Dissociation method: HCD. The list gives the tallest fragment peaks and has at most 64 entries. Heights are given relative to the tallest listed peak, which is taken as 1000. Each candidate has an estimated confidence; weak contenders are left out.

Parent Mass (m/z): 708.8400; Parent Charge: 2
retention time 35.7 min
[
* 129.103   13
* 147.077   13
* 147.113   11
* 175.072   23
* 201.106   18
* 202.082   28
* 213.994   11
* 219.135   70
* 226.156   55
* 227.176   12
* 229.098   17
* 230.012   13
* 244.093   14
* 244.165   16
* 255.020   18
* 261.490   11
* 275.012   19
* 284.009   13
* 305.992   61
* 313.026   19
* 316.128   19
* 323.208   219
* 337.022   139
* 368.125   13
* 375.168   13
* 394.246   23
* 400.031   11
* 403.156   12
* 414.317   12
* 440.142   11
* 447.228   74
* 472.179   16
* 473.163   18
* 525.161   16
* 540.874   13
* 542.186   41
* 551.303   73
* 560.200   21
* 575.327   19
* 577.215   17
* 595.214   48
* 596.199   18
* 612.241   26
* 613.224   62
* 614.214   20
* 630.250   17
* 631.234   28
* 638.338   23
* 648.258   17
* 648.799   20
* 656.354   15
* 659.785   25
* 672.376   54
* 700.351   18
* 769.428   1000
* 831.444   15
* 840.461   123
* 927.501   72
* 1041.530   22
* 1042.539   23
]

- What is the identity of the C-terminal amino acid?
  L/I (leucine or isoleucine).

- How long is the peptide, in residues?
  14 residues long.

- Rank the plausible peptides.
  SSSNNSAPPKPMSL
Confidence: good

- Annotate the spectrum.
  a2 147.077; b2 175.072; SN internal 202.082; y2 219.135; PK internal 226.156; b3-H2O 244.093; SNN internal 316.128; PPK internal 323.208; APPK internal 394.246; SSNN internal 403.156; y4 447.228; b5-H2O 472.179; b5-NH3 473.163; PPKPM internal 551.303; b6-NH3 560.200; y5 575.327; b6 577.215; b7-H2O 630.250; b7-NH3 631.234; PPKPMS internal 638.338; b7 648.258; y6 672.376; y7 769.428; y8 840.461; y9 927.501; y10 1041.530; y10 iso1 1042.539

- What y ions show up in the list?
  y2, y4, y5, y6, y7, y8, y9 and y10.

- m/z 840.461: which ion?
  The peak at m/z 840.461 belongs to y8, i.e. the last 8 residues (APPKPMSL), charge 1+.